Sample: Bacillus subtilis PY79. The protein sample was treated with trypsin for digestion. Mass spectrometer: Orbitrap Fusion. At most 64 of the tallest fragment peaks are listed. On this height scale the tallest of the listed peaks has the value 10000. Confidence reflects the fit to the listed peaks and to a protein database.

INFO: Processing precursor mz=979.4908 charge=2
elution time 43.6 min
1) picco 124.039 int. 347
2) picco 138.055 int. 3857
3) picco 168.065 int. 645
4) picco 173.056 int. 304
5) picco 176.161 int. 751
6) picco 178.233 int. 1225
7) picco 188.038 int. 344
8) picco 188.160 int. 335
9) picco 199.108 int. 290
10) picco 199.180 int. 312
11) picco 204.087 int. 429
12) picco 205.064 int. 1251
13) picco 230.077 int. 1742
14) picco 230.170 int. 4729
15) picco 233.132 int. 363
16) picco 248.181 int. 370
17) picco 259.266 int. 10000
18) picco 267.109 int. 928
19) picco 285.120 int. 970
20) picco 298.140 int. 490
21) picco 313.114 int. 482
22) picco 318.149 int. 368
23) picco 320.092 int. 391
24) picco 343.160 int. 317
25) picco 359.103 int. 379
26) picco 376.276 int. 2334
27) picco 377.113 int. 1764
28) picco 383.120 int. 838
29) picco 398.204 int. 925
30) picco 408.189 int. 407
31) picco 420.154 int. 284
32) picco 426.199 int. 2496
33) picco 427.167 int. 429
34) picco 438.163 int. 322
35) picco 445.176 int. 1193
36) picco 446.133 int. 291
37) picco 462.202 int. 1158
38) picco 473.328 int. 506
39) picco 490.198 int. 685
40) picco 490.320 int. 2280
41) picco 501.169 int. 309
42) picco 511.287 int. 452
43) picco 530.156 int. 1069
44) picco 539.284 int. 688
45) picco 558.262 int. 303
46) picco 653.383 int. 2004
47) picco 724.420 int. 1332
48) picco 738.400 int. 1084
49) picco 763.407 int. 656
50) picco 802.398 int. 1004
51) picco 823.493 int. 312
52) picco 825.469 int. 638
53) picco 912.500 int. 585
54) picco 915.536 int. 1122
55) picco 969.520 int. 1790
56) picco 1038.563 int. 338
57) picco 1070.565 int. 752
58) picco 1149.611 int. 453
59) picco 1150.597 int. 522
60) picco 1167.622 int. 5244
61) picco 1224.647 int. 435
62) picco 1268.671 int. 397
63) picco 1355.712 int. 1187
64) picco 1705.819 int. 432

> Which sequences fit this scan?
GDGM(+15.99)IISTPTGSTAYNK(+229.16)
Match probability: 99%

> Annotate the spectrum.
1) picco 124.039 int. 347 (unassigned)
2) picco 138.055 int. 3857 (unassigned)
3) picco 168.065 int. 645 (unassigned)
4) picco 173.056 int. 304 (b2)
5) picco 176.161 int. 751 (unassigned)
6) picco 178.233 int. 1225 (unassigned)
7) picco 188.038 int. 344 (unassigned)
8) picco 188.160 int. 335 (unassigned)
9) picco 199.108 int. 290 (unassigned)
10) picco 199.180 int. 312 (unassigned)
11) picco 204.087 int. 429 (unassigned)
12) picco 205.064 int. 1251 (unassigned)
13) picco 230.077 int. 1742 (b3)
14) picco 230.170 int. 4729 (cleaved tag)
15) picco 233.132 int. 363 (unassigned)
16) picco 248.181 int. 370 (unassigned)
17) picco 259.266 int. 10000 (unassigned)
18) picco 267.109 int. 928 (unassigned)
19) picco 285.120 int. 970 (unassigned)
20) picco 298.140 int. 490 (unassigned)
21) picco 313.114 int. 482 (b4-CH4SO)
22) picco 318.149 int. 368 (GM(+15.99)I internal)
23) picco 320.092 int. 391 (DGM(+15.99) internal)
24) picco 343.160 int. 317 (PTGS internal)
25) picco 359.103 int. 379 (b4-H2O)
26) picco 376.276 int. 2334 (y1)
27) picco 377.113 int. 1764 (b4)
28) picco 383.120 int. 838 (unassigned)
29) picco 398.204 int. 925 (unassigned)
30) picco 408.189 int. 407 (unassigned)
31) picco 420.154 int. 284 (unassigned)
32) picco 426.199 int. 2496 (b5-CH4SO)
33) picco 427.167 int. 429 (unassigned)
34) picco 438.163 int. 322 (unassigned)
35) picco 445.176 int. 1193 (unassigned)
36) picco 446.133 int. 291 (unassigned)
37) picco 462.202 int. 1158 (a5)
38) picco 473.328 int. 506 (unassigned)
39) picco 490.198 int. 685 (b5)
40) picco 490.320 int. 2280 (y2)
41) picco 501.169 int. 309 (unassigned)
42) picco 511.287 int. 452 (unassigned)
43) picco 530.156 int. 1069 (unassigned)
44) picco 539.284 int. 688 (b6-CH4SO)
45) picco 558.262 int. 303 (unassigned)
46) picco 653.383 int. 2004 (y3)
47) picco 724.420 int. 1332 (y4)
48) picco 738.400 int. 1084 (unassigned)
49) picco 763.407 int. 656 (unassigned)
50) picco 802.398 int. 1004 (unassigned)
51) picco 823.493 int. 312 (unassigned)
52) picco 825.469 int. 638 (y5)
53) picco 912.500 int. 585 (y6)
54) picco 915.536 int. 1122 (unassigned)
55) picco 969.520 int. 1790 (y7)
56) picco 1038.563 int. 338 (unassigned)
57) picco 1070.565 int. 752 (y8)
58) picco 1149.611 int. 453 (y9-H2O)
59) picco 1150.597 int. 522 (y9-NH3)
60) picco 1167.622 int. 5244 (y9)
61) picco 1224.647 int. 435 (unassigned)
62) picco 1268.671 int. 397 (y10)
63) picco 1355.712 int. 1187 (y11)
64) picco 1705.819 int. 432 (unassigned)

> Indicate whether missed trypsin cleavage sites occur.
Zero missed sites.

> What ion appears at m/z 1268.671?
Identity of m/z 1268.671: y10 - the last 10 residues (TPTGSTAYNK), charge 1+.

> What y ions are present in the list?
y1, y2, y3, y4, y5, y6, y7, y8, y9, y10 and y11.